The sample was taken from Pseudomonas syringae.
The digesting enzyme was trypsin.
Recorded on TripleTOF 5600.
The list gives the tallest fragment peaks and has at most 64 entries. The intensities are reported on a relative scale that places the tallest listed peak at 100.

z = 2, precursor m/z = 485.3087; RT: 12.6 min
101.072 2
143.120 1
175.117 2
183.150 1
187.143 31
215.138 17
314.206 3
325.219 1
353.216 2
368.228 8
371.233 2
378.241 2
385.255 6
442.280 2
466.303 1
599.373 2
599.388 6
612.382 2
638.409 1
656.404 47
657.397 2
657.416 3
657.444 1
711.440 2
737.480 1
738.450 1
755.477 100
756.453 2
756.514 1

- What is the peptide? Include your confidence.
  TIVGLTPIR
Confidence in the match: 0.99

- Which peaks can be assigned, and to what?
  * 175.12 = y1
* 187.14 = a2
* 215.14 = b2
* 314.21 = b3
* 353.22 = b4-H2O
* 368.23 = y3-NH3
* 371.23 = b4
* 378.24 = y7^2
* 385.26 = y3
* 466.30 = b5-H2O
* 599.39 = y5
* 638.41 = y6-H2O
* 656.40 = y6
* 738.45 = y7-NH3
* 755.48 = y7

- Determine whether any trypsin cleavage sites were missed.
  Missed cleavages: none.

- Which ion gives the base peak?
  For m/z 755.477, the assignment is y7: the last 7 residues (VGLTPIR), charge 1+.

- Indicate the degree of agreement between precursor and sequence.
  The error is +1.0 ppm relative to the theoretical m/z of 485.3082.